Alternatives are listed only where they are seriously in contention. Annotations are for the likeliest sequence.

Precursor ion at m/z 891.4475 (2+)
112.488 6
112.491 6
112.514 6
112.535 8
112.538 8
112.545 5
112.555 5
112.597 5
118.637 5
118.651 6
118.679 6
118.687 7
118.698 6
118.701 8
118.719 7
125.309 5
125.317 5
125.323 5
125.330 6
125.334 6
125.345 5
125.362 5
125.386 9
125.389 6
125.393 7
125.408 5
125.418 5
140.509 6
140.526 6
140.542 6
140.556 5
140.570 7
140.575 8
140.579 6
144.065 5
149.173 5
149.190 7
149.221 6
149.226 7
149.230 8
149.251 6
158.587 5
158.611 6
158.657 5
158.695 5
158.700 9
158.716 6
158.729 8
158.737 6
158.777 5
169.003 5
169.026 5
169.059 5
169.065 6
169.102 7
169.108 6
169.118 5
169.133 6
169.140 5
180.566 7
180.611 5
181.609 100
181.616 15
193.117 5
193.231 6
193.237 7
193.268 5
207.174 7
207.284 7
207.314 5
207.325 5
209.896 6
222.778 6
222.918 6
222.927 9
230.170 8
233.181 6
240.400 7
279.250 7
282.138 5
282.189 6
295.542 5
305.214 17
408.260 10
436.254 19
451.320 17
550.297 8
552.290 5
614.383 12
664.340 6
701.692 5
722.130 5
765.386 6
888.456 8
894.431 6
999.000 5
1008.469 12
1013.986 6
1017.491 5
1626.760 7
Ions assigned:
451.320  y1 +K(tmtpro)
614.383  y2 +Y
888.456  y4 +NC(cam)
1017.491  y5 +E
436.254  b1 +(tmtpro)-M
550.297  b2 +N
664.340  b3 +N
765.386  b4 +T
894.431  b5 +E
1008.469  b6 +N
408.260  a1
305.214  tag ion
Possible sequences: {"(tmtpro)-MNNTENC(cam)YK(tmtpro)": "90%"}
PTMs: a TMTpro tag on the N-terminus, carbamidomethylation on C7 and a TMTpro tag on K9
Molecular formula: C62[13C]14H122N16[15N]4O24S2
Monoisotopic mass: 1780.8733 Da
Error: +4.0 ppm
Share of listed intensity explained: 16%
Bond coverage: 8 of 8
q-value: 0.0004
Source protein: Gamma-tubulin complex component 3 (TUBGCP3, Q96CW5)
Organism: Homo sapiens
Precursor neutral mass: 1780.880 Da

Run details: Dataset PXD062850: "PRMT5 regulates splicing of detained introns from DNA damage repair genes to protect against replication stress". Source organism: Homo sapiens. Sample details: material: Merkel cell carcinoma cells. Proteolysis: trypsin. The instrument in this experiment was Orbitrap Eclipse; ions were fragmented by HCD.